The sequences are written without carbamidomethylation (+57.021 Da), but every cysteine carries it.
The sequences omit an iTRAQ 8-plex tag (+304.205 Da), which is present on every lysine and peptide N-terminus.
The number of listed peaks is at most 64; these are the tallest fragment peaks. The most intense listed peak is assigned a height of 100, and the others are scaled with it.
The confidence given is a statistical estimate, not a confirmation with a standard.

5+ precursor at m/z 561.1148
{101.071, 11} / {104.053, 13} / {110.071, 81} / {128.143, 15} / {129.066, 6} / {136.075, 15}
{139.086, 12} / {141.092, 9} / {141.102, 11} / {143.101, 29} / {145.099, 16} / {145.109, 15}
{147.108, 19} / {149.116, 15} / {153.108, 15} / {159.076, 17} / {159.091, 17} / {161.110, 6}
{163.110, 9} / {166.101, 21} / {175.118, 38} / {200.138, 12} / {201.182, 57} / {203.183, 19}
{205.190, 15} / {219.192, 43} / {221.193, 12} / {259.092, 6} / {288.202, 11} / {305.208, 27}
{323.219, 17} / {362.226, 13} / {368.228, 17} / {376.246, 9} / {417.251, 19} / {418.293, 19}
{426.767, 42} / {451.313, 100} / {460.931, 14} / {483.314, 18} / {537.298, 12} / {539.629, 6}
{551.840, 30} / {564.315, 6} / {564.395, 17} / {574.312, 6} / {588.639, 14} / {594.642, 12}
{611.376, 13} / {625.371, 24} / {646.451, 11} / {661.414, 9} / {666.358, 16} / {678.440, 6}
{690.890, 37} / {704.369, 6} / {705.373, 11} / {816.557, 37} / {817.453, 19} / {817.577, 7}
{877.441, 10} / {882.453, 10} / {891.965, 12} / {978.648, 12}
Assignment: KDIHFMPCSGLTGANIK
Match probability: 50%
Next best: KDIHFMPCSGLTGANLK (prob. 50%)
The I/L forms fit the peaks equally well.
Peak labels, taking the likeliest candidate: 104.053 M immonium | 110.071 H immonium | 305.208 tag ion | 368.228 b4+++ | 417.251 b5+++ | 426.767 b2++ | 451.313 y1 | 460.931 b6+++ | 483.314 b3++ | 551.840 b4++ | 564.395 y2 | 594.642 b10+++ | 625.371 b5++ | 661.414 y3-NH3 | 678.440 y3 | 690.890 b6++ | 882.453 b10-H2O++

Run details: The peptides come from proteins digested with trypsin. Recorded on Q Exactive.